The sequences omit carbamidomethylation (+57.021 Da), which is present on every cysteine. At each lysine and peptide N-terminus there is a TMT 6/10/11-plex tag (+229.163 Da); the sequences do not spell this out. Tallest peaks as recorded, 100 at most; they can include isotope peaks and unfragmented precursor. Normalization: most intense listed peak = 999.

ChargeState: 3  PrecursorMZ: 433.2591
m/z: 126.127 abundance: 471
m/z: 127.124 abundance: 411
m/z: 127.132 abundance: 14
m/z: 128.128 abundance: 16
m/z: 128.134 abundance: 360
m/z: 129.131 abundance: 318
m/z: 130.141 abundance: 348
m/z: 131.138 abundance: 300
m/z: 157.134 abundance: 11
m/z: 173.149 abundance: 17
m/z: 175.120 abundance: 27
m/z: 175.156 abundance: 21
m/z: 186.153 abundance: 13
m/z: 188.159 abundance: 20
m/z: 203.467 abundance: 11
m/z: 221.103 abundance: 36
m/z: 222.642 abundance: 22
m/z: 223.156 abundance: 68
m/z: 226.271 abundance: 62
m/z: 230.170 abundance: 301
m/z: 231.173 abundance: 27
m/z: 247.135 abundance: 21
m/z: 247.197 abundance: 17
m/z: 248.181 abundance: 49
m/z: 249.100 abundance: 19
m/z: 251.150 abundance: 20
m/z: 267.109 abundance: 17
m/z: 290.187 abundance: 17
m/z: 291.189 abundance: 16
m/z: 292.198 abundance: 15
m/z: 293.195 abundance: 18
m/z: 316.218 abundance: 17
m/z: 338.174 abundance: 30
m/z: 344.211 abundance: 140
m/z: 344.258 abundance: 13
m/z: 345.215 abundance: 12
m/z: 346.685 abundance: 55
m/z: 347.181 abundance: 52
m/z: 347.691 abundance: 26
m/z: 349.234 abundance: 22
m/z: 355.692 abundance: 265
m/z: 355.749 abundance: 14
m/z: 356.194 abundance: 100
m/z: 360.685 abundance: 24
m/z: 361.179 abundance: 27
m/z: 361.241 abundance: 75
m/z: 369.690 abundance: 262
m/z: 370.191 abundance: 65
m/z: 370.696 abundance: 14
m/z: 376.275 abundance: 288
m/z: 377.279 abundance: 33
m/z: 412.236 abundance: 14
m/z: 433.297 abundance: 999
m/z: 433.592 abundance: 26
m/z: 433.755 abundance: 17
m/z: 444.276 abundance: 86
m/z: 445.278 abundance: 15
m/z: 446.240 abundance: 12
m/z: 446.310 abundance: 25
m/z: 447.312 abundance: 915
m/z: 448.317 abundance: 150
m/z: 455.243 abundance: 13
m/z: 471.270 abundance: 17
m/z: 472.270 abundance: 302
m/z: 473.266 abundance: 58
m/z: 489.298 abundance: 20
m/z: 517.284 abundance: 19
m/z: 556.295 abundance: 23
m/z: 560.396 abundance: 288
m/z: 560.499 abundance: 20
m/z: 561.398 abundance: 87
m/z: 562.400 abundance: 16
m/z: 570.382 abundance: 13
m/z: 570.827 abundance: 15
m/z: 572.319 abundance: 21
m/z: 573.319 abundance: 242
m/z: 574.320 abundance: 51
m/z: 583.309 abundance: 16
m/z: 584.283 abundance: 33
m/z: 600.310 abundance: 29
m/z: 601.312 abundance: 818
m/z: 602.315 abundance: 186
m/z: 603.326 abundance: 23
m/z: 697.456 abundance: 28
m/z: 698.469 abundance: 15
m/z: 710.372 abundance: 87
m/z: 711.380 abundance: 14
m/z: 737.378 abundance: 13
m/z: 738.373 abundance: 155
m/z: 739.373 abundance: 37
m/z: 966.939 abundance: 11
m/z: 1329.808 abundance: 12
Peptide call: NQEHIAK 0.99
Elemental formula: C51[13C]8H98N14[15N]2O16; Bond coverage: 6 of 6; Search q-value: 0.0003; Protein: Inositol 1,4,5-trisphosphate-gated calcium channel ITPR3 (ITPR3, Q14573); Order not shown by the fragments: none
Ion assignments: 376.275 y1, 447.312 y2, 560.396 y3, 697.456 y4, 349.234 y4^2, 344.211 b1, 472.270 b2, 601.312 b3, 738.373 b4, 369.690 b4^2, 455.243 b2-17, 584.283 b3-17, 360.685 b4-18^2, 361.179 b4-17^2, 316.218 a1, 444.276 a2, 573.319 a3, 710.372 a4, 223.156 internal-HI-28, 249.100 internal-EH-18, 251.150 internal-HI, 267.109 internal-EH, 230.170 intact tag, 126.127 reporter ion, 127.124 reporter ion, 127.132 reporter ion, 128.128 reporter ion, 128.134 reporter ion, 129.131 reporter ion, 130.141 reporter ion, 131.138 reporter ion, 231.173 intact tag 13C, 345.215 b1 13C, 370.191 b4^2 13C, 370.696 b4^2 13C2, 377.279 y1 13C, 445.278 a2 13C, 448.317 y2 13C, 561.398 y3 13C, 562.400 y3 13C2, 574.320 a3 13C, 602.315 b3 13C, 711.380 a4 13C, 739.373 b4 13C

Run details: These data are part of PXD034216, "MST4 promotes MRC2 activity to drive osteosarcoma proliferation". Organism(s): Homo sapiens. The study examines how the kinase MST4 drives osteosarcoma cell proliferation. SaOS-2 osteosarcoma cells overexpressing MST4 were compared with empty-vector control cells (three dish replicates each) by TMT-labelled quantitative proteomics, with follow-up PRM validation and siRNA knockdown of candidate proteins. Sample details: strain: SaOS-2; material: osteosarcoma cells; tmt mix: MST4 overexpression and empty vector control, three replicates each. Protein cleavage by trypsin. Note that the data were acquired on Orbitrap Fusion with HCD fragmentation.